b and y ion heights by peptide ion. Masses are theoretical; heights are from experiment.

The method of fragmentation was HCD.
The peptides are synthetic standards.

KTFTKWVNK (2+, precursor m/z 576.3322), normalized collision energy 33
147.113 36 y1
230.150 41 b2
261.156 72 y2
360.224 23 y3
377.218 15 b3
388.227 5 y6^2+
461.761 10 y7^2+
478.266 15 b4
503.279 13 b8^2+
512.285 26 y8^2+
546.303 62 y4
606.361 21 b5
674.398 31 y5
775.446 56 y6
792.440 13 b6
891.509 26 b7
922.515 85 y7
1005.552 28 b8
1023.562 100 y8

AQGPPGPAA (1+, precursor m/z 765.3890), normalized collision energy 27
257.124 3 b3
258.145 8 y3
354.177 3 b4
412.219 21 y5
451.230 4 b5
508.251 21 b6
509.272 87 y6
566.293 100 y7
605.304 2 b7
676.341 14 b8
694.352 3 y8

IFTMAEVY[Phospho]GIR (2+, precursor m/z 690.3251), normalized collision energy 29
175.119 9 y1
261.160 37 b2
288.203 2 y2
345.224 6 y3
362.207 27 b3
444.205 2 y7^2+
493.248 1 b4
509.725 6 y8^2+
560.249 8 y9^2+
564.285 2 b5
588.254 22 y4
633.783 2 y10^2+
687.323 29 y5
816.365 26 y6
887.402 89 y7
1018.443 55 y8
1119.490 100 y9
1266.559 11 y10

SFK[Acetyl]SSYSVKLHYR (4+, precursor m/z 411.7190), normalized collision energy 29
175.119 18 y1
235.108 8 b2
238.124 5 y3^2+
301.512 6 y7^3+
338.182 20 y2
355.866 6 y8^3+
358.714 51 y5^2+
405.213 28 b3
408.248 21 y6^2+
451.764 100 y7^2+
475.241 46 y3
492.245 8 b4
533.296 31 y8^2+
576.812 11 y9^2+
588.325 77 y4
620.328 26 y10^2+
716.420 48 y5
815.489 5 y6
902.521 8 y7

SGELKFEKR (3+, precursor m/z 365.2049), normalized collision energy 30
145.061 22 b2
175.119 28 y1
274.103 7 b3
290.166 7 y4^2+
303.214 41 y2
354.214 35 y5^2+
410.756 52 y6^2+
432.257 24 y3
475.277 11 y7^2+
503.788 86 y8^2+
579.325 100 y4
707.420 39 y5
820.504 10 y6

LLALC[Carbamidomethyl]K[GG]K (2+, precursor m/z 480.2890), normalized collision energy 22
147.113 1 y1
227.175 48 b2
298.213 18 b3
331.686 1 y4^2+
367.205 11 y5^2+
389.251 3 y2
411.297 4 b4
423.747 11 y6^2+
549.281 20 y3
662.365 22 y4
733.403 100 y5
846.487 9 y6

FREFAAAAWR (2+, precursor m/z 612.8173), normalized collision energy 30
175.119 100 y1
304.177 25 b2
361.198 6 y2
433.219 15 b3
503.272 83 y4
539.283 8 y9^2+
574.310 91 y5
580.288 16 b4
645.347 100 y6
651.325 14 b5
722.362 10 b6
792.415 92 y7
793.399 30 b7
864.436 69 b8
921.458 76 y8
1050.516 36 b9

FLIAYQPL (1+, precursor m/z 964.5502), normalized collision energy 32
132.102 18 y1
229.155 57 y2
261.160 100 b2
357.213 5 y3
374.244 60 b3
445.281 45 b4
608.344 14 b5
736.403 7 b6

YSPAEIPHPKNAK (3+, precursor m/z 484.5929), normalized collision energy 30
147.113 8 y1
218.150 4 y2
251.103 40 b2
279.174 12 y5^2+
332.193 6 y3
347.703 4 y6^2+
396.230 36 y7^2+
452.772 10 y8^2+
460.288 4 y4
517.293 22 y9^2+
552.812 54 y10^2+
557.341 70 y5
601.338 98 y11^2+
644.854 14 y12^2+
694.399 8 y6
791.452 100 y7
904.536 10 y8
1033.579 10 y9
1104.616 8 y10